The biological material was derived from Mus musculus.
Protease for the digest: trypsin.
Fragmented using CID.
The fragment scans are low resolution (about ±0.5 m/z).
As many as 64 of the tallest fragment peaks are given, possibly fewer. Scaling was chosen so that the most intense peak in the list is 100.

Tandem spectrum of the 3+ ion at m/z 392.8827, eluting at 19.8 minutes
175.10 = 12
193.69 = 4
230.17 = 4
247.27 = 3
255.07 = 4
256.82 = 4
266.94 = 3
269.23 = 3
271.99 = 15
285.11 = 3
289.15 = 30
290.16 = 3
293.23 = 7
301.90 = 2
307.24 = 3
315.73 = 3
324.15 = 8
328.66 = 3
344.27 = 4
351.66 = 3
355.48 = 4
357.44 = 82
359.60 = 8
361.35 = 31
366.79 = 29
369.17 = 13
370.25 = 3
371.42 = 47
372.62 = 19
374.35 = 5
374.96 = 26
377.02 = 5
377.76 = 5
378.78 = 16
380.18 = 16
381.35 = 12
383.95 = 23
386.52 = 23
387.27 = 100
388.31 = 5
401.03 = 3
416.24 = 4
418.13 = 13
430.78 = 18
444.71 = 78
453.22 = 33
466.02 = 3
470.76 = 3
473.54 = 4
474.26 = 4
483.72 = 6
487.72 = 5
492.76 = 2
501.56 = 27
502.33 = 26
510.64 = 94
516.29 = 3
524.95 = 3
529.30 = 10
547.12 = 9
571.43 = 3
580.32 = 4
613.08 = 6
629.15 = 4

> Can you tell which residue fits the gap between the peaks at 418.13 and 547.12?
A residue mass of 129.04, that of glutamate (E), matches the observed gap of 128.99.

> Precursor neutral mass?
Mass (neutral) 1175.626 Da, computed as (m/z − 1.00728) × 3.

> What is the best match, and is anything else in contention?
(tmt)-RPFEENR [high, 95%]

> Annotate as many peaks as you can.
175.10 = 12 [y1]
193.69 = 4 [?]
230.17 = 4 [?]
247.27 = 3 [?]
255.07 = 4 [?]
256.82 = 4 [?]
266.94 = 3 [?]
269.23 = 3 [?]
271.99 = 15 [?]
285.11 = 3 [?]
289.15 = 30 [y2]
290.16 = 3 [?]
293.23 = 7 [?]
301.90 = 2 [?]
307.24 = 3 [?]
315.73 = 3 [?]
324.15 = 8 [?]
328.66 = 3 [?]
344.27 = 4 [?]
351.66 = 3 [?]
355.48 = 4 [?]
357.44 = 82 [?]
359.60 = 8 [?]
361.35 = 31 [?]
366.79 = 29 [?]
369.17 = 13 [?]
370.25 = 3 [?]
371.42 = 47 [b4-H2O++]
372.62 = 19 [?]
374.35 = 5 [?]
374.96 = 26 [?]
377.02 = 5 [?]
377.76 = 5 [?]
378.78 = 16 [?]
380.18 = 16 [b4++]
381.35 = 12 [?]
383.95 = 23 [?]
386.52 = 23 [?]
387.27 = 100 [?]
388.31 = 5 [?]
401.03 = 3 [?]
416.24 = 4 [?]
418.13 = 13 [y3]
430.78 = 18 [?]
444.71 = 78 [b5++]
453.22 = 33 [?]
466.02 = 3 [?]
470.76 = 3 [?]
473.54 = 4 [?]
474.26 = 4 [?]
483.72 = 6 [?]
487.72 = 5 [?]
492.76 = 2 [?]
501.56 = 27 [?]
502.33 = 26 [?]
510.64 = 94 [?]
516.29 = 3 [?]
524.95 = 3 [?]
529.30 = 10 [?]
547.12 = 9 [y4]
571.43 = 3 [?]
580.32 = 4 [?]
613.08 = 6 [?]
629.15 = 4 [?]

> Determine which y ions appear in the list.
y1, y2, y3 and y4.

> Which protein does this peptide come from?
Heterogeneous nuclear ribonucleoprotein U-like protein 1 (Hnrnpul1, Q8VDM6), residues 174 to 180.

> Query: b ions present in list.
b4 and b5.